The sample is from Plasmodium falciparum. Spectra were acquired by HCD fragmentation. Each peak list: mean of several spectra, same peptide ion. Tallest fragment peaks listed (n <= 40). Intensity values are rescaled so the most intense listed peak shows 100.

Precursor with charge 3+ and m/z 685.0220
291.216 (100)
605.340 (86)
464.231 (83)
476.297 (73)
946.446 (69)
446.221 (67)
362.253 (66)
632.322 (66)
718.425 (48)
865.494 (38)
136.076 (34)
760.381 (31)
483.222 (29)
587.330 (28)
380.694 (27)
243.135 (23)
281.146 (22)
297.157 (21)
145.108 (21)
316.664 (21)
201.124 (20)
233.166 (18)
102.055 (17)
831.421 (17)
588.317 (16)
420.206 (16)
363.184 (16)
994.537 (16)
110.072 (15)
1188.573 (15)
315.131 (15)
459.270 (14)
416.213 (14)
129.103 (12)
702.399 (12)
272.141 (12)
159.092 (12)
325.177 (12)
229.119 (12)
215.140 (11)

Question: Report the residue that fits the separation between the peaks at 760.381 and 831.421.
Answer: The peaks are 71.040 apart, matching alanine (A) with residue mass 71.037.

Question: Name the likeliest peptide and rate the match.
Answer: [iTRAQ4plex]-SMTPAQADLEFLENAK[iTRAQ4plex] (prob. 99%)

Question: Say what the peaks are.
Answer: imm(E) at 102.055, tag ion at 145.108, internal DL-CO at 201.124, internal LE-CO at 215.140, internal DL at 229.119, internal LE at 243.135, y1 at 291.216, internal PAQ at 297.157, internal QAD at 315.131, y2 at 362.253, b2 at 363.184, b3-H2O at 446.221, y3-NH3 at 459.270, b3 at 464.231, y3 at 476.297, internal PAQAD at 483.222, y4-H2O at 587.330, y4-NH3 at 588.317, y4 at 605.340, b5 at 632.322, y5 at 718.425, b6 at 760.381, b7 at 831.421, y6 at 865.494, b8 at 946.446, y7 at 994.537, b10 at 1188.573